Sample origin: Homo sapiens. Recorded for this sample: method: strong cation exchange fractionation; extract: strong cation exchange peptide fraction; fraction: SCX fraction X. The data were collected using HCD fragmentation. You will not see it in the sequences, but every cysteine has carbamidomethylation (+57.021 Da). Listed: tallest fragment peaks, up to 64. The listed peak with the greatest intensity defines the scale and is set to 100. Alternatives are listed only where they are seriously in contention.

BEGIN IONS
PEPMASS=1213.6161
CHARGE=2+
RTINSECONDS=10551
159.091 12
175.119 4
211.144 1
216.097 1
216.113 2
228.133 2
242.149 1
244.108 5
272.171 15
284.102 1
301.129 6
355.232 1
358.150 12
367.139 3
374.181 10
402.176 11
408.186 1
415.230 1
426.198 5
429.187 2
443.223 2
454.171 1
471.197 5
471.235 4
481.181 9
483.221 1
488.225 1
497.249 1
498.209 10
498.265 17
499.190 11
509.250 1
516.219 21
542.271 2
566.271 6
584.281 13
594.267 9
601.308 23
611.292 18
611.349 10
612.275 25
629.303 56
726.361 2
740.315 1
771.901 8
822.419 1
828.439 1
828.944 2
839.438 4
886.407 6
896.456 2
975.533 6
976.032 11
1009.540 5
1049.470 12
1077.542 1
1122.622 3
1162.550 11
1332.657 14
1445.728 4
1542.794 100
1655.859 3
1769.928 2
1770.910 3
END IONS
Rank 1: (+42.01)-GRSAGWNIPIGLLYCDLPEPR
Posterior probability: 0.99
Monoisotopic mass: 2425.2213 Da | Intensity explained: 48% | Bonds covered: 12 of 20 | Protein: Serotransferrin (TF, P02787) | Taxon: Homo sapiens
Fragment assignments:
159.09  immonium W
175.12  y1+
211.14  int. IP
216.10  int. SAG
216.11  int. GW-CO
228.13  int. NI
244.11  int. GW
272.17  y2+
301.13  int. WN
358.15  int. GWN
402.18  int. SAGW
429.19  int. AGWN
471.24  b5+
498.27  y4+
611.35  y5+
771.90  y13++
828.44  y14++
828.94  y14++ 13C
886.41  y7+
1049.47  y8+
1077.54  b10-NH3+
1162.55  y9+
1332.66  y11+
1542.79  y13+
1769.93  y15+